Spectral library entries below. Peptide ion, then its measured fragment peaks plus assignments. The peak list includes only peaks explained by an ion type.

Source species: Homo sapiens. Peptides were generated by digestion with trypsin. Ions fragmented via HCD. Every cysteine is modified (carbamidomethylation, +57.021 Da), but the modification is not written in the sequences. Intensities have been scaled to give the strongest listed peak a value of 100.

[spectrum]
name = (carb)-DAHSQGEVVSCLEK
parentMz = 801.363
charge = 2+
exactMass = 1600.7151
110.0714:59 (immonium H)
129.1022:32 (y1-H2O)
130.0865:19 (y1-NH3)
147.1125:37 (y1)
209.1034:26 (int. AH)
258.1438:16 (y2-H2O)
276.1554:18 (y2)
339.1404:17 (a3)
367.1345:54 (b3)
389.2382:13 (y3)
454.1664:28 (b4)
549.2673:16 (y4)
582.2227:15 (b5)
636.3020:48 (y5)
686.8293:63 (y12^2)
713.3414:19 (y13-H2O^2)
722.3475:90 (y13^2)
735.3679:25 (y6)
792.3566:63 (precursor-H2O^2)
792.8522:100 (precursor-NH3^2)
834.4432:23 (y7)
867.3578:26 (b8)
966.4227:23 (b9)
1020.5017:47 (y9)
1131.5435:14 (y10-NH3)
1148.5588:24 (y10)
1235.5924:74 (y11)
Assignment confidence: 99%